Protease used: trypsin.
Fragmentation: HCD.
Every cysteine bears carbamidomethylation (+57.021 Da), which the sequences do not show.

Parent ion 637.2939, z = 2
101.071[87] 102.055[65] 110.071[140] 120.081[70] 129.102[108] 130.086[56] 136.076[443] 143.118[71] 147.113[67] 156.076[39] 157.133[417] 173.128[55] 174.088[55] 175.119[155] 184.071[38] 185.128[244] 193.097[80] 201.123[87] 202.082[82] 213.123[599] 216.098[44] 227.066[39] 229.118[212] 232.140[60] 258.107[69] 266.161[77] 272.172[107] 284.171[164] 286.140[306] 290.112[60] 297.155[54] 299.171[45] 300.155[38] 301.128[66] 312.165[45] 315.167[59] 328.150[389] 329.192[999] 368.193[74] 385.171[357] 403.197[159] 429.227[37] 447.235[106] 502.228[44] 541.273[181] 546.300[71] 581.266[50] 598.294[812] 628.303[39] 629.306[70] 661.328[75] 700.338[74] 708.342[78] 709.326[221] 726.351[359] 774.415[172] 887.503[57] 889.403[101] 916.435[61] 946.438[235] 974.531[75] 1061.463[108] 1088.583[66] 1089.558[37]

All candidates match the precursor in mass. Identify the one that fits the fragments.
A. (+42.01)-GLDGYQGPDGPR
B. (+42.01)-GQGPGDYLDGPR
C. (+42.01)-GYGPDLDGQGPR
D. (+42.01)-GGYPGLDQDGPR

(+42.01)-GLDGYQGPDGPR, labeled A.

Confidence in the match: 0.99
Labelled peaks:
* 101.071 = imm Q
* 136.076 = imm Y
* 175.119 = y1+
* 185.128 = a2+
* 201.123 = int. LD-CO
* 213.123 = b2+
* 229.118 = int. LD
* 272.172 = y2+
* 286.140 = int. LDG
* 300.155 = a3+
* 312.165 = y3-NH3+
* 328.150 = b3+
* 329.192 = y3+
* 385.171 = b4+
* 541.273 = y5+
* 581.266 = y6-NH3+
* 598.294 = y6+
* 708.342 = y7-H2O+
* 709.326 = y7-NH3+
* 726.351 = y7+
* 946.438 = y9+
* 1061.463 = y10+